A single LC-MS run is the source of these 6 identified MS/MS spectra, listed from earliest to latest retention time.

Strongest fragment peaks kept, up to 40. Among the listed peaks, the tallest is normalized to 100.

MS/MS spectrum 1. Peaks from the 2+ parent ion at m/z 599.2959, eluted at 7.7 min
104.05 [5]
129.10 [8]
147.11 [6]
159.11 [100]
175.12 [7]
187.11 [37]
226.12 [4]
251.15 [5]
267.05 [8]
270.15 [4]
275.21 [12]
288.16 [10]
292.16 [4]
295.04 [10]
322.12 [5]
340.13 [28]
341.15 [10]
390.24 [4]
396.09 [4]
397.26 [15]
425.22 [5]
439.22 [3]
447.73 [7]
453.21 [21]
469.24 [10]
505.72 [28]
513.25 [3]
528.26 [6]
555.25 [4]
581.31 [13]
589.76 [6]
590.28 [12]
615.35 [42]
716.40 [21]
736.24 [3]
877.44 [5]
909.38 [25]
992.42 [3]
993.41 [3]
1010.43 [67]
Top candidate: ATMPVDDRHR [high]
Fragment ions:
104.05 [5] Imm-M
129.10 [8] unknown
147.11 [6] unknown
159.11 [100] unknown
175.12 [7] y1
187.11 [37] unknown
226.12 [4] unknown
251.15 [5] unknown
267.05 [8] unknown
270.15 [4] unknown
275.21 [12] unknown
288.16 [10] unknown
292.16 [4] unknown
295.04 [10] unknown
322.12 [5] unknown
340.13 [28] unknown
341.15 [10] unknown
390.24 [4] unknown
396.09 [4] unknown
397.26 [15] unknown
425.22 [5] unknown
439.22 [3] y7-NH3++
447.73 [7] y7++
453.21 [21] unknown
469.24 [10] unknown
505.72 [28] unknown
513.25 [3] y8++
528.26 [6] unknown
555.25 [4] y9-NH3++
581.31 [13] unknown
589.76 [6] unknown
590.28 [12] parent-H2O++
615.35 [42] unknown
716.40 [21] unknown
736.24 [3] unknown
877.44 [5] y7-NH3
909.38 [25] unknown
992.42 [3] unknown
993.41 [3] unknown
1010.43 [67] unknown

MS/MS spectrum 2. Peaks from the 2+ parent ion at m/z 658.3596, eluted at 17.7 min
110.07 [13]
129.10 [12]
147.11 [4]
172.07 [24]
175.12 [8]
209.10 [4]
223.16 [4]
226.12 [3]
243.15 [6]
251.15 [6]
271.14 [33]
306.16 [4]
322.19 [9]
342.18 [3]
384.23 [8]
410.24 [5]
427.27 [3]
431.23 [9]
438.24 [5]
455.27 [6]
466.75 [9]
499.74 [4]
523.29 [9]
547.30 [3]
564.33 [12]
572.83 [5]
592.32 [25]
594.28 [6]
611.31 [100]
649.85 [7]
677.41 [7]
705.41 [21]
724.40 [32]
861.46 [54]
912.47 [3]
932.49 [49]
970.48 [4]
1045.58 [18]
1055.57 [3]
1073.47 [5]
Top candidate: GNVLAHIPAHMR [very high]
Fragment ions:
110.07 [13] Imm-H
129.10 [12] unknown
147.11 [4] unknown
172.07 [24] b2
175.12 [8] y1
209.10 [4] internal-AH
223.16 [4] internal-HI-CO
226.12 [3] unknown
243.15 [6] a3
251.15 [6] internal-HI
271.14 [33] b3
306.16 [4] y2
322.19 [9] internal-LAH
342.18 [3] unknown
384.23 [8] b4
410.24 [5] unknown
427.27 [3] a5
431.23 [9] y7++
438.24 [5] b5-NH3
455.27 [6] b5
466.75 [9] y8++
499.74 [4] unknown
523.29 [9] y9++
547.30 [3] unknown
564.33 [12] a6
572.83 [5] y10++
592.32 [25] b6
594.28 [6] y5-NH3
611.31 [100] y5
649.85 [7] parent-NH3++
677.41 [7] a7
705.41 [21] b7
724.40 [32] y6
861.46 [54] y7
912.47 [3] unknown
932.49 [49] y8
970.48 [4] unknown
1045.58 [18] y9
1055.57 [3] unknown
1073.47 [5] unknown

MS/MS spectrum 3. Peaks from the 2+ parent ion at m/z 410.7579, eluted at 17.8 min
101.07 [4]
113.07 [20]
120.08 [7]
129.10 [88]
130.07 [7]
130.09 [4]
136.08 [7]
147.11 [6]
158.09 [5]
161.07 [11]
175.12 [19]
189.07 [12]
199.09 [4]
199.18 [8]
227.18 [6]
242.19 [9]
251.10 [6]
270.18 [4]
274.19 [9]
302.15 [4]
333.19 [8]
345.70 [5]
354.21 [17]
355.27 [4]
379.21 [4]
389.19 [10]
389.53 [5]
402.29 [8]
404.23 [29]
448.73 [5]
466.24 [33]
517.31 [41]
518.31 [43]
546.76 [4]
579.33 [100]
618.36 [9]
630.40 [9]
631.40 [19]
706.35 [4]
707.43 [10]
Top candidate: LKLSGFR [very high]
Fragment ions:
101.07 [4] unknown
113.07 [20] unknown
120.08 [7] Imm-F
129.10 [88] unknown
130.07 [7] unknown
130.09 [4] unknown
136.08 [7] unknown
147.11 [6] unknown
158.09 [5] y1-NH3
161.07 [11] unknown
175.12 [19] y1
189.07 [12] unknown
199.09 [4] unknown
199.18 [8] unknown
227.18 [6] unknown
242.19 [9] b2
251.10 [6] unknown
270.18 [4] unknown
274.19 [9] unknown
302.15 [4] unknown
333.19 [8] unknown
345.70 [5] y6-NH3++
354.21 [17] y6++
355.27 [4] b3
379.21 [4] y3
389.19 [10] unknown
389.53 [5] unknown
402.29 [8] unknown
404.23 [29] unknown
448.73 [5] unknown
466.24 [33] y4
517.31 [41] unknown
518.31 [43] unknown
546.76 [4] unknown
579.33 [100] y5
618.36 [9] unknown
630.40 [9] unknown
631.40 [19] unknown
706.35 [4] unknown
707.43 [10] y6
Further peaks fit a co-eluting peptide: GMILATGR (2+), giving b2 189.07, b3 302.15, y3 333.19, y4 404.23, y5 517.31, y6 630.40

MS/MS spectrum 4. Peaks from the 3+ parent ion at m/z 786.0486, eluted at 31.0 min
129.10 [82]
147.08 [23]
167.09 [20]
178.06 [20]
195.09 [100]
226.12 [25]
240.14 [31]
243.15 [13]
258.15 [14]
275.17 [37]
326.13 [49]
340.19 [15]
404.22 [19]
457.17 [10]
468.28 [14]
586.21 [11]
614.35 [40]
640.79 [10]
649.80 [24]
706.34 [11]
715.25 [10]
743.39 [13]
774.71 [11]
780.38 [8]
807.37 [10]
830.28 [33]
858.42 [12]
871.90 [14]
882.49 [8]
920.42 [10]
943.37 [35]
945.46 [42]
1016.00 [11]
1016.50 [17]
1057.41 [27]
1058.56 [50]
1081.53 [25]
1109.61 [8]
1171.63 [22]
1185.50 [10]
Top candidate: GHMMEEDINKILSDEPIEKQ [very high]
Fragment ions:
129.10 [82] unknown
147.08 [23] y1
167.09 [20] a2
178.06 [20] unknown
195.09 [100] b2
226.12 [25] unknown
240.14 [31] unknown
243.15 [13] internal-NK
258.15 [14] y2-NH3
275.17 [37] y2
326.13 [49] b3
340.19 [15] internal-EPI
404.22 [19] y3
457.17 [10] b4
468.28 [14] internal-PIEK
586.21 [11] b5
614.35 [40] y5
640.79 [10] b11-H2O++
649.80 [24] b11++
706.34 [11] b12++
715.25 [10] b6
743.39 [13] y6
774.71 [11] unknown
780.38 [8] parent-NH3+++
807.37 [10] b14++
830.28 [33] b7
858.42 [12] y7
871.90 [14] b15++
882.49 [8] unknown
920.42 [10] b16++
943.37 [35] b8
945.46 [42] y8
1016.00 [11] y17++
1016.50 [17] y17++ iso1
1057.41 [27] b9
1058.56 [50] unknown
1081.53 [25] y18++
1109.61 [8] unknown
1171.63 [22] y10
1185.50 [10] b10

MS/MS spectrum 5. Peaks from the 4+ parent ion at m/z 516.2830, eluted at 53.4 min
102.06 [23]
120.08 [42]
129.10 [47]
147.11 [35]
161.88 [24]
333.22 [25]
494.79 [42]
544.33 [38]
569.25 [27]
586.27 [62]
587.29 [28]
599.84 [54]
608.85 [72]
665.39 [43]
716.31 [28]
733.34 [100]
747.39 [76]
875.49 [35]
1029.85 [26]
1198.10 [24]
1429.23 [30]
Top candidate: QRWDFIEVLKDALDSVK [very high]
Fragment ions:
102.06 [23] Imm-E
120.08 [42] Imm-F
129.10 [47] y1-H2O
147.11 [35] y1
161.88 [24] unknown
333.22 [25] y3
494.79 [42] y9++
544.33 [38] y10++
569.25 [27] b4-NH3
586.27 [62] b4
587.29 [28] unknown
599.84 [54] y11-H2O++
608.85 [72] y11++
665.39 [43] y12++
716.31 [28] b5-NH3
733.34 [100] b5
747.39 [76] y7
875.49 [35] y8
1029.85 [26] unknown
1198.10 [24] unknown
1429.23 [30] unknown

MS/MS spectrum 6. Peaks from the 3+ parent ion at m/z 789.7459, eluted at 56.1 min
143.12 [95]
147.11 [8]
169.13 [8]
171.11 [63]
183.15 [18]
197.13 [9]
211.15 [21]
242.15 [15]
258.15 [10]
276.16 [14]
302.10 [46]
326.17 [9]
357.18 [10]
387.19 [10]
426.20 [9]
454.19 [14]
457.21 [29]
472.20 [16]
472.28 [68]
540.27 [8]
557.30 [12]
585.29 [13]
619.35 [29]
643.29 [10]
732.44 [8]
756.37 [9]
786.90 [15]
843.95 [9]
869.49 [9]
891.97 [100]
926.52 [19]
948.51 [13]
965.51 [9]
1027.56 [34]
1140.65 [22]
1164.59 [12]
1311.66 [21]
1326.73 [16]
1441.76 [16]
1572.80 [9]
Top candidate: GLADDLPLMDWLTGHIFPVEK [very high]
Fragment ions:
143.12 [95] a2
147.11 [8] y1
169.13 [8] internal-PV-CO
171.11 [63] b2
183.15 [18] internal-LP-CO
197.13 [9] internal-PV
211.15 [21] internal-LP
242.15 [15] b3
258.15 [10] y2-H2O
276.16 [14] y2
302.10 [46] internal-ADD
326.17 [9] internal-DLP
357.18 [10] b4
387.19 [10] unknown
426.20 [9] unknown
454.19 [14] b5-H2O
457.21 [29] internal-PLMD
472.20 [16] b5
472.28 [68] y4
540.27 [8] unknown
557.30 [12] a6
585.29 [13] b6
619.35 [29] y5
643.29 [10] internal-PLMDW
732.44 [8] y6
756.37 [9] internal-PLMDWL
786.90 [15] y13++
843.95 [9] unknown
869.49 [9] y7
891.97 [100] y15++
926.52 [19] y8
948.51 [13] y16++
965.51 [9] unknown
1027.56 [34] y9
1140.65 [22] y10
1164.59 [12] unknown
1311.66 [21] unknown
1326.73 [16] y11
1441.76 [16] y12
1572.80 [9] y13

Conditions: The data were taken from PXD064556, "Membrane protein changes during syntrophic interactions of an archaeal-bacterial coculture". The study covers Nitratidesulfovibrio vulgaris str. Hildenborough and Methanococcus maripaludis S2. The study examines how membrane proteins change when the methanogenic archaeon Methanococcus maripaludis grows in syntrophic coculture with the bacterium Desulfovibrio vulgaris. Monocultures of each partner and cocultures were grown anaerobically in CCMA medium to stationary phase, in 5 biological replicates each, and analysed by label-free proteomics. Recorded for this sample: material: whole cells; medium: CCMA medium, anaerobic, 37 °C; time: stationary phase. Digestion was done with trypsin. The spectra come from Orbitrap Exploris 480, and fragmentation was by HCD.